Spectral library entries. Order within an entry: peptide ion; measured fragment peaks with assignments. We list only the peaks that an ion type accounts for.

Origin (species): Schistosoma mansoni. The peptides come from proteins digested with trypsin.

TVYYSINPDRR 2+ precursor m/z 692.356
(112.087 : 7) "R-NH3 immonium"
(136.076 : 75) "Y immonium"
(173.128 : 100) "a2"
(175.119 : 69) "y1"
(201.123 : 51) "b2"
(299.140 : 22) "internal YY-CO"
(313.208 : 11) "y2-H2O"
(314.195 : 7) "y2-NH3"
(327.133 : 11) "internal YY"
(331.220 : 67) "y2"
(364.188 : 22) "b3"
(526.276 : 19) "y4-NH3"
(614.280 : 8) "b5"
(640.320 : 12) "y5-NH3"
(840.432 : 42) "y7-NH3"
(1003.494 : 23) "y8-NH3"
(1166.557 : 18) "y9-NH3"
Confidence: 99%

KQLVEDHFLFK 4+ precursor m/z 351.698
(102.055 : 3) "E immonium"
(110.072 : 23) "H immonium"
(120.081 : 100) "b2-H2O(2+)"
(129.102 : 43) "y1-H2O"
(130.086 : 18) "y1-NH3"
(147.113 : 18) "y1"
(239.150 : 8) "b2-H2O"
(240.134 : 11) "b2-NH3"
(257.161 : 3) "b2"
(276.171 : 3) "y2-H2O"
(294.181 : 14) "y2"
(364.125 : 20) "internal EDH-H2O"
(370.245 : 26) "b3"
(382.136 : 3) "internal EDH"
(400.164 : 3) "internal DHF"
(554.334 : 3) "y4"
Confidence: 99%

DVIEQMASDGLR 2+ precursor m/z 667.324
(101.071 : 7) "Q immonium"
(102.055 : 3) "E immonium"
(104.053 : 5) "M immonium"
(175.119 : 17) "y1"
(187.108 : 56) "a2"
(215.103 : 53) "b2"
(215.139 : 13) "internal IE-CO"
(240.098 : 6) "internal EQ-H2O"
(243.134 : 18) "internal IE"
(258.109 : 6) "internal EQ"
(328.186 : 16) "b3"
(345.224 : 60) "y3"
(371.193 : 8) "internal IEQ"
(457.230 : 4) "b4"
(460.252 : 6) "y4"
(547.283 : 32) "y5"
(618.320 : 64) "y6"
(749.359 : 75) "y7"
(859.406 : 7) "y8-H2O"
(860.393 : 32) "y8-NH3"
(877.419 : 82) "y8"
(988.451 : 23) "y9-H2O"
(1006.462 : 100) "y9"
(1119.544 : 31) "y10"
Confidence: 99%